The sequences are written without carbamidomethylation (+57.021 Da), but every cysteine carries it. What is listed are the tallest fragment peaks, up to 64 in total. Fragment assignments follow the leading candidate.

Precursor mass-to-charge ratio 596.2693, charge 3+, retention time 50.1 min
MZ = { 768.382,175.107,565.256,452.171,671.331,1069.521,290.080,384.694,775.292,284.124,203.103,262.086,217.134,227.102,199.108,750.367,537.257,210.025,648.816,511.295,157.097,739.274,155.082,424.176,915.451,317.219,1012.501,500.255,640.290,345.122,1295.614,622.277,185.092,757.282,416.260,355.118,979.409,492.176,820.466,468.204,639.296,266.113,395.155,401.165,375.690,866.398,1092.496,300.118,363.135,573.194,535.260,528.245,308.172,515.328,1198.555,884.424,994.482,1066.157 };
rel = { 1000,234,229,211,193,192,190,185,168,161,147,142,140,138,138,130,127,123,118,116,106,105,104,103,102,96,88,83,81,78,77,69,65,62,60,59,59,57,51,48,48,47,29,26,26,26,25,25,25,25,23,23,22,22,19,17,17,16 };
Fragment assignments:
317.22 y3
511.30 y5
671.33 y6
768.38 y7
384.69 y7++
915.45 y8
1012.50 y9
1069.52 y10
535.26 y10++
1198.56 y11
1295.61 y12
203.10 b2
363.14 b3
492.18 b4
775.29 b7
185.09 b2-H2O
345.12 b3-H2O
757.28 b7-H2O
175.11 a2
155.08 int. GP
199.11 int. EP-CO
227.10 int. EP
262.09 int. TC
266.11 int. PEG-H2O
284.12 int. PEG
290.08 int. CE
308.17 int. GHL
355.12 int. CGH
452.17 int. PCGH
468.20 int. CGHL
528.25 int. PEGPF
565.26 int. PCGHL
622.28 int. PCGHLG
Top candidate: TTCEPEGPFPCGHLGK, 99%
Formula: C76H115N21O25S2
Calculated monoisotopic mass: 1785.7814 Da
Mass error: +2.6 ppm
Source protein: Coagulation factor IX (f9b, A0A1S3RIB5)
Location: 164-179
Species: Salmo salar

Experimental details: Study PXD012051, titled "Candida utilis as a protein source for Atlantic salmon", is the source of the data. Species of origin: Salmo salar. Experimental condition: material: blood plasma. Proteins were proteolysed with trypsin. Instrument used: Q Exactive.